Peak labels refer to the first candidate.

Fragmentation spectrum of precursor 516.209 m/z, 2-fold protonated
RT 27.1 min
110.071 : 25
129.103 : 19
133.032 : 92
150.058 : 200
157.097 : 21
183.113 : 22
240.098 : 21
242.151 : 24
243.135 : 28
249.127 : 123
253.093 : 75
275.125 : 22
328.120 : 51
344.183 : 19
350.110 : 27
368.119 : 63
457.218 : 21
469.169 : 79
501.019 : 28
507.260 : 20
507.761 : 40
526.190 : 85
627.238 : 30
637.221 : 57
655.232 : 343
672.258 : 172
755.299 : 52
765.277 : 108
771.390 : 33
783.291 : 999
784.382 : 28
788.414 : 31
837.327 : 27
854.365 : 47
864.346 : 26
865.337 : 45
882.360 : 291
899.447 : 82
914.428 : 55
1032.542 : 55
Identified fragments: [(783.291, "b7"), (655.232, "b6"), (882.360, "b8"), (150.058, "y1"), (249.127, "y2"), (765.277, "b7-H2O"), (526.190, "b5"), (469.169, "b4"), (253.093, "b2"), (368.119, "b3"), (637.221, "b6-H2O"), (755.299, "a7"), (328.120, "b6++"), (854.365, "a8"), (865.337, "b8-NH3"), (627.238, "a6"), (350.110, "b3-H2O"), (864.346, "b8-H2O"), (110.071, "imm(H)")]
Best match: DHDTGEQVM
Posterior probability: 99%
Modified residues: none
Cleavages seen: 7 of 8
Organism: Homo sapiens
Precursor neutral mass: 1030.403 Da
Order not shown by the fragments: D1-H2

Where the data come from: The material is from Homo sapiens. Recorded for this sample: material: primary tumor tissue (colon); clinical group: colorectal adenocarcinoma; extract: HLA class I peptides (W6/32 immunoprecipitation). Undigested sample; no protease applied. Instrument = Orbitrap Ascend.